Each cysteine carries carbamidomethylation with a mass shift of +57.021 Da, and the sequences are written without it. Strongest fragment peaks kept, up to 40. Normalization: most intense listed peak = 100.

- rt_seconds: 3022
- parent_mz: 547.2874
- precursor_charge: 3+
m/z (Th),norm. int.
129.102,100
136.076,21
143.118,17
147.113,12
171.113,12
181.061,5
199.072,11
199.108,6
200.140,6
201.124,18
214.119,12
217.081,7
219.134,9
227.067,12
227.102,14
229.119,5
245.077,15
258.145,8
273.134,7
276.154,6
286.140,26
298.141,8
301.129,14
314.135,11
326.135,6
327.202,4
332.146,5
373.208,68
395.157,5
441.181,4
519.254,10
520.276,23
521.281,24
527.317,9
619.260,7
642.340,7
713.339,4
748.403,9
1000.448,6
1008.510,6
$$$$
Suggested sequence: LKGLDIDTAGHHYTV (90%)
Modified residues: none
Theoretical neutral mass: 1638.8366 Da
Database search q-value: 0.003
Precursor neutral mass: 1638.840 Da
Order not fixed by the main ion series: L1-D5, D7-A9, G10-H11, H12-Y13, T14-V15
Annotated peaks:
ion	m/z
y2	219.13
y4	519.25
y6	713.34
y9	1000.45
b5	527.32
y2-H2O	201.12
imm(Y)	136.08

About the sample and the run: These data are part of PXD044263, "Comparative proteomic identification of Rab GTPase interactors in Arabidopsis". The specimen is from Arabidopsis thaliana. Liquid-grown seedling roots treated with NAA; DTSSP crosslinking, microsome solubilisation in CHAPS, anti-GFP magnetic bead co-IP; short SDS-PAGE, in-gel trypsin digestion; C18 nanoLC 60 min gradient, Q Exactive HF, top-12 HCD. Sample conditions: strain: Col-0; material: roots; treatment: naphthyl acetic acid; dose: 5 µM; time: 3 days after treatment (17 days growth); medium: 0.3x Murashige and Skoog, 1% sucrose, liquid; extract: anti-GFP co-immunoprecipitation of crosslinked microsomes. Proteolysis was carried out with trypsin.